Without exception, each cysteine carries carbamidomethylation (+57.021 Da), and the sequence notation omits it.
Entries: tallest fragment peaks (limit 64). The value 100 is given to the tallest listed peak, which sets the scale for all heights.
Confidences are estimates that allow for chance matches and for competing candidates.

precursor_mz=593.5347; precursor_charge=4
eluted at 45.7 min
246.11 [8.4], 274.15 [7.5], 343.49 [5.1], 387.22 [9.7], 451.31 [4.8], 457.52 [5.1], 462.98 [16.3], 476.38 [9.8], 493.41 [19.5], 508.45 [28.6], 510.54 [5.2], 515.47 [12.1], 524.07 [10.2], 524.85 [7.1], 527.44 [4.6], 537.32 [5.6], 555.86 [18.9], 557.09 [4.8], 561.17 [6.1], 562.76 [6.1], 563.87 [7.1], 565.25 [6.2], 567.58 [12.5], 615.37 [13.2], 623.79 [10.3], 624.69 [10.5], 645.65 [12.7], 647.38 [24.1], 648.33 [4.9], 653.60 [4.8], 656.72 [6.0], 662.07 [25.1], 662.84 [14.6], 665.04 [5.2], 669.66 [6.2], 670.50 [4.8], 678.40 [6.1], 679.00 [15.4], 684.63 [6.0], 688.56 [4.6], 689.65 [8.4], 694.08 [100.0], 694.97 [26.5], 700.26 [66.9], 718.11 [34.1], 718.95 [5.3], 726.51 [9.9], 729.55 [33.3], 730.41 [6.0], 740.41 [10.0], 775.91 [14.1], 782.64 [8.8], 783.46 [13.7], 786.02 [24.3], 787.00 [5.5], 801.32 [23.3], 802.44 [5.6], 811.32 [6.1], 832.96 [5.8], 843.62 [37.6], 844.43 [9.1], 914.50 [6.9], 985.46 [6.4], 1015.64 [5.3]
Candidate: CLLNNADLAPHHPK[Formyl]DPVEM[Oxidation]R
Certainty: fairly confident
Modified residues: formylation on K14 and oxidation on M19
Monoisotopic mass: 2370.1209 Da
Error: -4.7 ppm
Explained intensity: 53%
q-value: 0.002
Annotated peaks: 246.11 is a2; 274.15 is b2; 387.22 is b3; 451.31 is y3; 508.45 is y8^2+; 615.37 is b5; 624.69 is y16^3+; 645.65 is y10^2+; 647.38 is y5; 648.33 is y5 isotope; 679.00 is b12^2+; 694.08 is y11^2+; 700.26 is y18^3+; 729.55 is y12^2+; 783.46 is b7-H2O; 786.02 is y13^2+; 801.32 is b7; 802.44 is b7 isotope; 843.62 is y14^2+; 914.50 is b8; 985.46 is b9; 1015.64 is y8

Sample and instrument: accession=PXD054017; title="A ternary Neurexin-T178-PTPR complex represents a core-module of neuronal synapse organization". Species in the dataset: Mus musculus and Rattus norvegicus. Proteins were proteolysed with trypsin. Frag. method: CID. Fragment masses are of low resolution, good to about 0.5 m/z.